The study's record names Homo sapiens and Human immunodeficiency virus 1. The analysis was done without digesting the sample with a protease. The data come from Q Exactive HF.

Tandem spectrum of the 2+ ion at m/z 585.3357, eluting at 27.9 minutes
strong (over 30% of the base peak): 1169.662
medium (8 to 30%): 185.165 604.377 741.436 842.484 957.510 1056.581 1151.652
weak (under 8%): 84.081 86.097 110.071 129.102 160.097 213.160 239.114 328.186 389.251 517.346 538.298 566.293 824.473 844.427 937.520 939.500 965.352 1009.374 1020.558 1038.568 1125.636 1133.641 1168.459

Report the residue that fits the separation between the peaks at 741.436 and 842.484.
Between the peaks lies a gap of 101.048, matching threonine (T), for which the residue mass is 101.048.

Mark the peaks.
389.25 y3; 517.35 y4; 604.38 y5; 741.44 y6; 842.48 y7; 957.51 y8; 1056.58 y9; 213.16 b2; 328.19 b3; 566.29 b5; 937.52 b8; 1038.57 b9; 824.47 y7-H2O; 939.50 y8-H2O; 1020.56 b9-H2O; 185.17 a2; 538.30 a5; 1169.66 parent; 239.11 TH internal; 84.08 immonium K-NH3; 86.10 immonium L/I; 110.07 immonium H

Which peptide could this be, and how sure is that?
- LVDTHSKRTL | near certain, 99%

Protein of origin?
Vimentin (VIM, P08670, Homo sapiens), residues 433 to 442.

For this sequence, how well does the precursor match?
Error +0.4 ppm vs. calculated m/z 585.3355.

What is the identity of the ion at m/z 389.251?
You are looking at y3 at m/z 389.251, which corresponds to the last 3 residues (RTL), charge 1+.